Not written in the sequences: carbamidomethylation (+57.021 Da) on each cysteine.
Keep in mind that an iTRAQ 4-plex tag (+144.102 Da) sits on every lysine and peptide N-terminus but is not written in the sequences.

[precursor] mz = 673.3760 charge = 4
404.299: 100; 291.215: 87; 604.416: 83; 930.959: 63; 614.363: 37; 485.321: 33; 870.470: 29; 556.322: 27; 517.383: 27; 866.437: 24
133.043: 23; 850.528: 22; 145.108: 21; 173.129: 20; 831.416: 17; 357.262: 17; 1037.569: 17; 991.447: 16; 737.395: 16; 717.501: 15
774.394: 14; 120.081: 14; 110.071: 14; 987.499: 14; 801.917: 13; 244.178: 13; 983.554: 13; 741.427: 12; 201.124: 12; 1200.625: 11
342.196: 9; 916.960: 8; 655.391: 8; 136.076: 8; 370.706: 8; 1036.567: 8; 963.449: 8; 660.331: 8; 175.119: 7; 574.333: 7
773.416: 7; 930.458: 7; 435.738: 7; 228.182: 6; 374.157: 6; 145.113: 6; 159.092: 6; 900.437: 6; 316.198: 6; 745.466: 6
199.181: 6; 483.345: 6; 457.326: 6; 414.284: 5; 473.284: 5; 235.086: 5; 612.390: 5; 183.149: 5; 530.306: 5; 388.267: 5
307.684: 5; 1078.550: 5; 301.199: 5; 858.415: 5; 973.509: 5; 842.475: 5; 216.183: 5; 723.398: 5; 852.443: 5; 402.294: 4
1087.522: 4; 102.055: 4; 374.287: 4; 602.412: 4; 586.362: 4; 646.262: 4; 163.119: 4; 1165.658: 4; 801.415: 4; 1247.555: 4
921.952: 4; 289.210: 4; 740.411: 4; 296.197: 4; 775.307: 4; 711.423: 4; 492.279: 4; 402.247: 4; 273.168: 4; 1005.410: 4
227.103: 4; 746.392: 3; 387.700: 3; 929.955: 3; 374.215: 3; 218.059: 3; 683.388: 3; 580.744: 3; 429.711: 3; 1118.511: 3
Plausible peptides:
1) VLQECGCPLKEEELISLLK	99%
Calculated mass: 2689.4760 Da
Precursor mass error: -0.4 ppm
Matched intensity: 66%
Bonds covered: 16 of 18
Protein match: EF-hand calcium-binding domain-containing protein 6 (Efcab6, Q6P1E8)
Organism: Mus musculus
Neutral mass: 2689.475 Da
Identified fragments: immonium E 102.055 | immonium C(cam) 133.043 | intact tag 145.108 | int. IS-CO 173.129 | int. IS 201.124 | a1 216.183 | int. CG 218.059 | b1 244.178 | y1 291.215 | b2 357.262 | int. KE 402.247 | y2 404.299 | a3 457.326 | int. PLK 483.345 | b3 485.321 | y3 517.383 | y4 604.416 | b4 614.363 | int. KEEE 660.331 | y5 717.501 | b10^2+ 737.395 | int. PLKEE 741.427 | b5 774.394 | b11^2+ 801.917 | b6 831.416 | y12^2+ 850.528 | b12^2+ 866.437 | int. PLKEEE 870.470 | b13-H2O^2+ 921.952 | b13^2+ 930.959 | a7 963.449 | b14^2+ 987.499 | b7 991.447 | b16-H2O^2+ 1078.550

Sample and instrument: The sample comes from Mus musculus. Sample details: material: sperm; itraq mix: Cmtm4 knockout and wild type. Peptides were generated by digestion with trypsin. Data were collected on Q Exactive.